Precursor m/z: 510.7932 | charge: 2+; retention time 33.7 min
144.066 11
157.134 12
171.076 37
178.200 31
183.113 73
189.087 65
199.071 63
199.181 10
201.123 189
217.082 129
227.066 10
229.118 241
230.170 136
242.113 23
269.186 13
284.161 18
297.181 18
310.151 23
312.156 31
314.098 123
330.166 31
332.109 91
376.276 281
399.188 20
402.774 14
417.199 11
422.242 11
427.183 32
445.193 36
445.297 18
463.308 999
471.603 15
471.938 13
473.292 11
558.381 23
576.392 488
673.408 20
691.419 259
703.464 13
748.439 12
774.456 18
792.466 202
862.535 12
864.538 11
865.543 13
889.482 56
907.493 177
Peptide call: IDTDLSK(+229.16) (confidence 99%)
Precursor mass error: +1.6 ppm
Explained intensity: 90%
Source protein: Succinate dehydrogenase [ubiquinone] iron-sulfur subunit, mitochondrial (Sdhb, Q9CQA3)
Order not fixed by the main ion series: none
What each peak is:
189.09 int. DT-CO
199.07 int. DT-H2O
201.12 a2
217.08 int. DT
229.12 b2
230.17 cleaved tag
312.16 b3-H2O
314.10 int. DTD-H2O
330.17 b3
332.11 int. DTD
376.28 y1
417.20 a4
427.18 b4-H2O
445.19 b4
445.30 y2-H2O
463.31 y2
558.38 y3-H2O
576.39 y3
673.41 y4-H2O
691.42 y4
774.46 y5-H2O
792.47 y5
889.48 y6-H2O
907.49 y6

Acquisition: The sample was taken from Mus musculus. Sample details: run type: fraction series; material: liver; genotype: Hlcs floxed; time: 24 h fasted; tmt mix: eGFP-injected control and iCre-injected Hlcs liver knockout; fraction: 9. enzyme=trypsin. The peptide ions were fragmented by HCD; the mass spectrometer was Orbitrap Fusion Lumos.